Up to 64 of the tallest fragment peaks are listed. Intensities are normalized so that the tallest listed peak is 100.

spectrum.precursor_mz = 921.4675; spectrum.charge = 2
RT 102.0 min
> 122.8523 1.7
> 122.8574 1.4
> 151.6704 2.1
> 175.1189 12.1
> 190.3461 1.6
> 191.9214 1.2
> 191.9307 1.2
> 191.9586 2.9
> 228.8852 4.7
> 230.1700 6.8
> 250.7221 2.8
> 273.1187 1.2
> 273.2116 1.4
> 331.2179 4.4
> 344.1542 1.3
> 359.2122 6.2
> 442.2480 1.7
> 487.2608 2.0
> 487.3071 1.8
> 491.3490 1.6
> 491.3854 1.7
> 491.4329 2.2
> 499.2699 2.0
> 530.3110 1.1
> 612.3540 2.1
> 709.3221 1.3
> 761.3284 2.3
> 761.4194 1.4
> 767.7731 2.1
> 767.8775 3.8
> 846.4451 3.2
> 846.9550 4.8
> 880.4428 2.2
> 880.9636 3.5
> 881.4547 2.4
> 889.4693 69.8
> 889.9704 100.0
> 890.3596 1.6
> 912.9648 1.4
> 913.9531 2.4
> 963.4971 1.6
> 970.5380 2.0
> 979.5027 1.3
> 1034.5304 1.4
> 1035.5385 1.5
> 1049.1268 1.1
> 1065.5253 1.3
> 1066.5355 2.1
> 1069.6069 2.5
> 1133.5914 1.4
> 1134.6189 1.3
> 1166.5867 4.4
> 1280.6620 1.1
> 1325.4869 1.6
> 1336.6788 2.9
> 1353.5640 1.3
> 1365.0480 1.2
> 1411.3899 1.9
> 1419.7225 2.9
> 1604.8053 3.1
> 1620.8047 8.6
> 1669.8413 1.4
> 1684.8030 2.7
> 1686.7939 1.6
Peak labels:
* 175.12 = y(1)+ +R
* 709.32 = y(6)+
* 1065.53 = y(10)+
* 1166.59 = y(11)+ +T
* 1336.68 = y(13)+ +GI
* 359.21 = b(1)+ +(+229.16)-E
* 963.50 = b(7)+
* 1034.53 = b(8)+ +A
* 1133.59 = b(9)+ +V
* 1280.66 = b(10)+ +F
* 273.12 = y(2)-NH3+
* 344.15 = y(3)-NH3+
* 1419.72 = y(14)-CH4SO+
* 442.25 = b(2)-CH4SO+
* 499.27 = b(3)-CH4SO+
* 612.35 = b(4)-CH4SO+
* 970.54 = b(8)-CH4SO+
* 1069.61 = b(9)-CH4SO+
* 331.22 = a(1)+
* 912.96 = precursor-NH3++
* 230.17 = tag ion
* 1035.54 = b(8)+ isotope
ID: (+229.16)-EM(+15.99)GITSVAVFSNADR, probability 0.90
PTMs: a TMT 6/10/11-plex tag on the N-terminus and oxidation on M2
Mass error: +0.7 ppm
Intensity explained: 20%

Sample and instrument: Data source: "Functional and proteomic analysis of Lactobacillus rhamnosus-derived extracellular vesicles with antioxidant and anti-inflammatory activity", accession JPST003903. Sample organism: Lacticaseibacillus rhamnosus. Experimental condition: strain: BS-Pro-8 (KCTC 15876BP); material: bacterial vesicles (extracellular vesicles and cell-derived vesicles, pooled); method: TMT 6-plex, nano-LC C18, Orbitrap Exploris 480; tmt channels: extracellular vesicles and cell-derived vesicles. Digest: trypsin. Ions fragmented via HCD.